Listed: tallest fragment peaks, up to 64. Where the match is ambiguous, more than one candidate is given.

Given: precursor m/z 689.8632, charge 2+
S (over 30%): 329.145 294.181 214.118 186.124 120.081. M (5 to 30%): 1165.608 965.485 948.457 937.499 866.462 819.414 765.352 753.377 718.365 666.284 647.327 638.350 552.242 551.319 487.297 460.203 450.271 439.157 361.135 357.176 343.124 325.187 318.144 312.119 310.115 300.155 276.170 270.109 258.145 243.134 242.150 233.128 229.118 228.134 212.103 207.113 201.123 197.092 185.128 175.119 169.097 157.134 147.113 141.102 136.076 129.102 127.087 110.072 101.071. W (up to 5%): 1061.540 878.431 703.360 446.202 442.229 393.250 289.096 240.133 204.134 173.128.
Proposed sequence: NVDIAIDSTGVFK
Posterior probability: 99%
Elemental formula: C61H99N15O21; Theoretical neutral mass: 1377.7140 Da; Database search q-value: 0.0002; Organism: Saccharomyces cerevisiae; Observed mass: 1377.712 Da
Marked peaks:
120.08 → immonium F
129.10 → y1-H2O
147.11 → y1
157.13 → IA-CO internal
185.13 → IA internal
186.12 → a2
197.09 → b2-NH3
201.12 → DI-CO internal
214.12 → b2
229.12 → DI internal
240.13 → TGV-H2O internal
258.15 → TGV internal
276.17 → y2-H2O
294.18 → y2
300.16 → DIA internal
312.12 → b3-NH3
329.15 → b3
361.14 → DSTG internal
393.25 → y3
442.23 → b4
450.27 → y4
551.32 → y5
638.35 → y6
753.38 → y7
866.46 → y8
937.50 → y9
1165.61 → y11

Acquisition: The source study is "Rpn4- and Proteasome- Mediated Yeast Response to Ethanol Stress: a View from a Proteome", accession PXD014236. The analysed material came from Saccharomyces cerevisiae. Recorded for this sample: medium: YPD. Protease for the digest: trypsin. The instrument used was Q Exactive HF.